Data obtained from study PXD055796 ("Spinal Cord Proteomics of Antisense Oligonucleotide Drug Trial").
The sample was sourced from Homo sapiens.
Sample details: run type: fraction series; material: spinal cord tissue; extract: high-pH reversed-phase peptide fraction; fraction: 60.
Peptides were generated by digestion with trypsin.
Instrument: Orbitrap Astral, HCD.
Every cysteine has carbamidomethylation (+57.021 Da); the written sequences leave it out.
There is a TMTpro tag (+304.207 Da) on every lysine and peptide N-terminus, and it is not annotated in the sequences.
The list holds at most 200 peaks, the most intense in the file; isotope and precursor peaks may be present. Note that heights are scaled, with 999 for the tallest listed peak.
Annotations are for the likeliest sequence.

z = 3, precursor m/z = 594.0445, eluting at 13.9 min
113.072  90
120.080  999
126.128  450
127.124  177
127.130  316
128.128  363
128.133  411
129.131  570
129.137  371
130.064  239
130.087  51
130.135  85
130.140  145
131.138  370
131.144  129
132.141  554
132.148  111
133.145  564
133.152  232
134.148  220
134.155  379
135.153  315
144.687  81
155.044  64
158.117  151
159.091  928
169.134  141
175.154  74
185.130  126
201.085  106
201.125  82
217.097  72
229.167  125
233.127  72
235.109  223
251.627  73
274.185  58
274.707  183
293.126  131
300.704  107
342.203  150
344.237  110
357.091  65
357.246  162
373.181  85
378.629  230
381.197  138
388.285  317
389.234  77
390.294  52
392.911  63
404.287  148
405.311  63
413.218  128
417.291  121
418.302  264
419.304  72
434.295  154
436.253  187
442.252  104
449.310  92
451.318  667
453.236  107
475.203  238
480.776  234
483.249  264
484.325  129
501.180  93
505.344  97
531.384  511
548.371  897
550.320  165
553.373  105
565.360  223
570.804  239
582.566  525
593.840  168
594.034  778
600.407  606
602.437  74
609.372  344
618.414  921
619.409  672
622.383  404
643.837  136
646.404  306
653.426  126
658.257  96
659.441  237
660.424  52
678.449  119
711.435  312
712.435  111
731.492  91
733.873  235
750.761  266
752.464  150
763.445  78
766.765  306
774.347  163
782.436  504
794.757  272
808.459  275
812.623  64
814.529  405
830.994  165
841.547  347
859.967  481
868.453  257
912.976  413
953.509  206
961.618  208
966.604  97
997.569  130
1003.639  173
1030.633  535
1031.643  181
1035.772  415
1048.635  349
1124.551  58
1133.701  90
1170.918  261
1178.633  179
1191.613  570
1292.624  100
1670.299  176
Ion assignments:
451.32 → y1 +K
548.37 → y2 +P
619.41 → y3 +A
966.60 → y6 +FSI
418.30 → b1 +L
531.38 → b2 +L
618.41 → b3 +S
814.53 → b5 +PV
961.62 → b6 +F
1048.64 → b7 +S
434.30 → y1-NH3
600.41 → b3-H2O
1030.63 → b7-H2O
120.08 → Imm-F
126.13 → reporter
127.12 → reporter
127.13 → reporter
128.13 → reporter
128.13 → reporter
129.13 → reporter
129.14 → reporter
130.14 → reporter
130.14 → reporter
131.14 → reporter
131.14 → reporter
132.14 → reporter
132.15 → reporter
133.15 → reporter
133.15 → reporter
134.15 → reporter
134.16 → reporter
135.15 → reporter
419.30 → b1 iso1
1031.64 → b7-H2O iso1
Assignment: LLSPVFSIAPK
Match confidence: firm
Formula: C73[13C]14H144N14[15N]4O20
Share of listed intensity explained: 43%
Bonds covered: 9 of 10
Source protein: MAM domain-containing glycosylphosphatidylinositol anchor protein 2 (MDGA2, Q7Z553)
Residues: 815-825
Observed mass: 1779.112 Da